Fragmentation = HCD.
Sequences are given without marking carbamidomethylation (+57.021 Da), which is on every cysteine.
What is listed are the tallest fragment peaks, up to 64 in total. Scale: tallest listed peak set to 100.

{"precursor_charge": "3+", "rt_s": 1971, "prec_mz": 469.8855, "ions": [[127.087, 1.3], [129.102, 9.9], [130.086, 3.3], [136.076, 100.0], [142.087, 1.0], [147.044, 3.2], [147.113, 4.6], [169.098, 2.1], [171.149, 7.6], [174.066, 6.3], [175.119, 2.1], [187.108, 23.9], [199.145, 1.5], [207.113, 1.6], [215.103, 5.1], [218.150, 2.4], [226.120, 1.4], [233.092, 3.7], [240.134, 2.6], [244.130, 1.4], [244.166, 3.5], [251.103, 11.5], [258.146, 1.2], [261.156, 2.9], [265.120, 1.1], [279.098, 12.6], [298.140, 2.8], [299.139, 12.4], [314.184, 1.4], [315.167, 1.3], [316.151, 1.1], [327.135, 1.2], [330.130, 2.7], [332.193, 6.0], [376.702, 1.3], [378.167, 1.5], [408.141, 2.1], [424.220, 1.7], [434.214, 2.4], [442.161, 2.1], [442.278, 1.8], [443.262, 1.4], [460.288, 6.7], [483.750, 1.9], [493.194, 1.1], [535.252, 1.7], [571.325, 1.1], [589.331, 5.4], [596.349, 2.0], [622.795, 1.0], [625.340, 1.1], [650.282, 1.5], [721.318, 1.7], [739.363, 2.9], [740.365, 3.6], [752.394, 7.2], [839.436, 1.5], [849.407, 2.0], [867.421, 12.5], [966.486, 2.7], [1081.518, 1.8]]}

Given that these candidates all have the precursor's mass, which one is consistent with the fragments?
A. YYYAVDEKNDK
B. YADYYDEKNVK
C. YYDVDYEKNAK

C fits best.

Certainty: very high, 99%
Fragment annotation: 147.113 y1, 218.150 y2, 332.193 y3, 460.288 y4, 589.331 y5, 752.394 y6, 376.702 y6²⁺, 867.421 y7, 434.214 y7²⁺, 966.486 y8, 483.750 y8²⁺, 1081.518 y9, 622.795 y10²⁺, 327.135 b2, 442.161 b3, 129.102 y1-H2O, 130.086 y1-NH3, 314.184 y3-H2O, 315.167 y3-NH3, 442.278 y4-H2O, 443.262 y4-NH3, 571.325 y5-H2O, 849.407 y7-H2O, 299.139 a2, 187.108 int(DV-CO), 215.103 int(DV), 240.134 int(EK-H2O), 251.103 int(YD-CO), 258.146 int(EK), 279.098 int(YD), 330.130 int(DVD), 378.167 int(YDV), 408.141 int(DYE), 493.194 int(YDVD), 535.252 int(YEKN), 136.076 Y immonium